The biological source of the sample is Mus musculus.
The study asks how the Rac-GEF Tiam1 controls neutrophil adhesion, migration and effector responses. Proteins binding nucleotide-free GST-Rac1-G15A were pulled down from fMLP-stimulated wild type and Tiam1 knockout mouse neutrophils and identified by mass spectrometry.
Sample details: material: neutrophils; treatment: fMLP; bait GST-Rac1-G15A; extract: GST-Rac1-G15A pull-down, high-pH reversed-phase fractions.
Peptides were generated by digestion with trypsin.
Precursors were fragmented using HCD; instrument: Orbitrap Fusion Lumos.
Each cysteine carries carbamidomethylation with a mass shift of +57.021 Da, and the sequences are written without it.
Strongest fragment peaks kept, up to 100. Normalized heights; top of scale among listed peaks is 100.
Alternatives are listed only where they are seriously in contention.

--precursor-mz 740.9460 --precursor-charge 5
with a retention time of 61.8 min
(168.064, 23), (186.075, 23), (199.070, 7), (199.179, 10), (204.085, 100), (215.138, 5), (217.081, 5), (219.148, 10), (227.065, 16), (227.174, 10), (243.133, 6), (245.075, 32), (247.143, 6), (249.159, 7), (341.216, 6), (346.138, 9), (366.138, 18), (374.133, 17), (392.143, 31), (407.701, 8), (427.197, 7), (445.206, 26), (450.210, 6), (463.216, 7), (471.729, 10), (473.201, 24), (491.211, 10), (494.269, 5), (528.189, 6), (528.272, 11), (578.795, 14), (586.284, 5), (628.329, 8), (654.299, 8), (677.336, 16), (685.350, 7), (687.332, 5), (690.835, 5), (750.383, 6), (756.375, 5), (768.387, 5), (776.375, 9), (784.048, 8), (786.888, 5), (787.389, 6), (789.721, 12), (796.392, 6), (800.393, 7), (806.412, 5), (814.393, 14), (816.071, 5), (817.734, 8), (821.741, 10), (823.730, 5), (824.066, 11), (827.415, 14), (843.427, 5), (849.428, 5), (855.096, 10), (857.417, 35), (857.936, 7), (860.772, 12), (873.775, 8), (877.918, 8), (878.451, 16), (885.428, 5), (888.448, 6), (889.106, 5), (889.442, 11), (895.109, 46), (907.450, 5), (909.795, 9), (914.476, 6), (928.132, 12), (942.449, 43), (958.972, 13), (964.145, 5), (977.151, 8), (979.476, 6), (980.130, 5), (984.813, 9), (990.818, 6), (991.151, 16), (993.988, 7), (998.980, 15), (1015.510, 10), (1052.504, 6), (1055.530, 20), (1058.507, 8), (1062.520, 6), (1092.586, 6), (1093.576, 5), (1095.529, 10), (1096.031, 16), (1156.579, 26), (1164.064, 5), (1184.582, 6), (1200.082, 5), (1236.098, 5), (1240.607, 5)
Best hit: EDFVLTAAHCLGSSIN(HexNAc2Hex2)VTLGAHNIQM(ox)R
Match confidence: 0.90
Chemical formula: C154H250N40O61S2
Theoretical neutral mass: 3699.7132 Da
Error: -5.3 ppm
Explained intensity: 55%
Cleavages seen: 16 of 26
Organism: Mus musculus
Ion assignments: oxonium HexNAc-2H2O = 168.064; oxonium HexNAc-H2O = 186.075; oxonium HexNAc = 204.085; internal LT = 215.138; a2 = 217.081; internal FV-28 = 219.148; b2-18 = 227.065; b2 = 245.075; internal FV = 247.143; oxonium HexHexNAc = 366.138; b3-18 = 374.133; b3 = 392.143; y6^2 = 407.701; y3 = 450.210; y8-17^2 = 463.216; y8^2 = 471.729; b4-18 = 473.201; b4 = 491.211; oxonium Hex2HexNAc = 528.189; y9^2 = 528.272; y10^2 = 578.795; b5-18 = 586.284; y11^2 = 628.329; y5 = 677.336; y12^2 = 685.350; b6-18 = 687.332; b7 = 776.375; y22^3 = 789.721; y6 = 814.393; y23^3 = 827.415; y8-64 = 878.451; y7 = 885.428; y8 = 942.449; Y0^3 = 990.818; Y0^3 isotope = 991.151; y18^2 = 993.988; y9 = 1055.530; Y1^3 = 1058.507; y19^2 = 1062.520; y10-64 = 1092.586; y10 = 1156.579